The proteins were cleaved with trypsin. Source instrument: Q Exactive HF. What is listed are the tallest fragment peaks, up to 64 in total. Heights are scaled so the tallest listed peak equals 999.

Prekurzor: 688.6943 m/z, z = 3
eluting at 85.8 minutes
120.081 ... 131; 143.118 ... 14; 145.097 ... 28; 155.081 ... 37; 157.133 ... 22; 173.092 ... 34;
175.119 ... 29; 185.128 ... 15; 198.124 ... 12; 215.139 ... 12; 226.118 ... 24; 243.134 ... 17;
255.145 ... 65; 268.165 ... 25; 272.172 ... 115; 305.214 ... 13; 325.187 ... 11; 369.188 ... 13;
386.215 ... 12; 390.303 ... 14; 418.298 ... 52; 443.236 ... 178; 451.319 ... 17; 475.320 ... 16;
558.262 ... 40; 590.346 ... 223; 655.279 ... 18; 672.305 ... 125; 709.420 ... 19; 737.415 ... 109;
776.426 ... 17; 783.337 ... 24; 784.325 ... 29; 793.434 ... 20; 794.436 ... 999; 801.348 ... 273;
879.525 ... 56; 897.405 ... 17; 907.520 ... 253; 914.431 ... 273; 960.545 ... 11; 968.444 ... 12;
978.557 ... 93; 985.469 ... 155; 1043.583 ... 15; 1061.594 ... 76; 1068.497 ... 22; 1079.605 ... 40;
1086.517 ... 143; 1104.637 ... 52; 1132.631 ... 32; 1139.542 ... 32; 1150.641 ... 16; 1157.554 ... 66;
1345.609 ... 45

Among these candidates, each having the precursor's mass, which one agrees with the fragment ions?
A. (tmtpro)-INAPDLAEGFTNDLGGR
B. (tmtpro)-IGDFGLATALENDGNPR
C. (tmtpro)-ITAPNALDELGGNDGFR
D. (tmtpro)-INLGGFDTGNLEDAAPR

B, which is (tmtpro)-IGDFGLATALENDGNPR. Ion matches (b and y): 2 for A, 20 for B, 2 for C and 3 for D.

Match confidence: 99%
Peak labels:
175.119	y(1)
272.172	y(2)
386.215	y(3)
443.236	y(4)
558.262	y(5)
672.305	y(6)
801.348	y(7)
914.431	y(8)
985.469	y(9)
1086.517	y(10)
1157.554	y(11)
418.298	b(1)
475.320	b(2)
590.346	b(3)
737.415	b(4)
794.436	b(5)
907.520	b(6)
978.557	b(7)
1079.605	b(8)
1150.641	b(9)
255.145	y(2)-NH3
369.188	y(3)-NH3
655.279	y(6)-NH3
783.337	y(7)-H2O
784.325	y(7)-NH3
897.405	y(8)-NH3
968.444	y(9)-NH3
1068.497	y(10)-H2O
1139.542	y(11)-H2O
776.426	b(5)-H2O
960.545	b(7)-H2O
1061.594	b(8)-H2O
1132.631	b(9)-H2O
390.303	a(1)
709.420	a(4)
879.525	a(6)
145.097	int AT-CO
155.081	int AT-H2O
157.133	int LA-CO
173.092	int AT
185.128	int LA
215.139	int LE-CO
243.134	int LE
120.081	immonium F
305.214	cleaved tag